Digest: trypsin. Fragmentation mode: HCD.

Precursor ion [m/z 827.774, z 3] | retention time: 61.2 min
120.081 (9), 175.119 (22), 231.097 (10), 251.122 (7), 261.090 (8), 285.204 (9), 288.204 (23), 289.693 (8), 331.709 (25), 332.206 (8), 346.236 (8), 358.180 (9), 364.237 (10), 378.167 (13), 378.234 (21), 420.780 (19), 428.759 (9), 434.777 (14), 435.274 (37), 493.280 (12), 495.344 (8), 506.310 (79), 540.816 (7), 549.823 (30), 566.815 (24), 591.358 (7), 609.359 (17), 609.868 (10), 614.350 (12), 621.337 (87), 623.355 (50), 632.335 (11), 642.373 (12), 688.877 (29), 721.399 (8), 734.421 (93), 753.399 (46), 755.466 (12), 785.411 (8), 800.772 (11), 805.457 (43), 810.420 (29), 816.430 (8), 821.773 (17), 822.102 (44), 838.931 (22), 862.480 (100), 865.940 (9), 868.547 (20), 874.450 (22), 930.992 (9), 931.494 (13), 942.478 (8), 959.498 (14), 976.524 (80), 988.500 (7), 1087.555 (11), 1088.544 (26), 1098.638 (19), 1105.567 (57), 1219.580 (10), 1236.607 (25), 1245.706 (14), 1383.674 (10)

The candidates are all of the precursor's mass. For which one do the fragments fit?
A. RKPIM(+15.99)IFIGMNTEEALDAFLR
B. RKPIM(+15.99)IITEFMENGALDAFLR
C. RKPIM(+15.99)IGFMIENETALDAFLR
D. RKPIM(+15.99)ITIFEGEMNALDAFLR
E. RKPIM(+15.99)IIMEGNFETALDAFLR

Option B: RKPIM(+15.99)IITEFMENGALDAFLR.

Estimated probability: 99%
Ions assigned:
120.081,imm F
175.119,y1
231.097,internal TE
261.090,internal ME
285.204,b2
288.204,y2
358.180,internal PIM(+15.99)
378.167,internal TEF
378.234,b6^2
434.777,b7^2
435.274,y3
495.344,b4
506.310,y4
540.816,b9-H2O^2
549.823,b9^2
614.350,b10-H2O^2
621.337,y5
623.355,b10^2
642.373,b5
688.877,b11^2
734.421,y6
753.399,b12^2
755.466,b6
805.457,y7
810.420,b13^2
821.773,precursor-H2O^3
822.102,precursor-NH3^3
838.931,b14^2
862.480,y8
865.940,b15-NH3^2
868.547,b7
874.450,b15^2
930.992,b16^2
931.494,b16^2 M+1
959.498,y9-NH3
976.524,y9
988.500,b17^2
1087.555,y10-H2O
1088.544,y10-NH3
1098.638,b9
1105.567,y10
1219.580,y11-NH3
1236.607,y11
1245.706,b10
1383.674,y12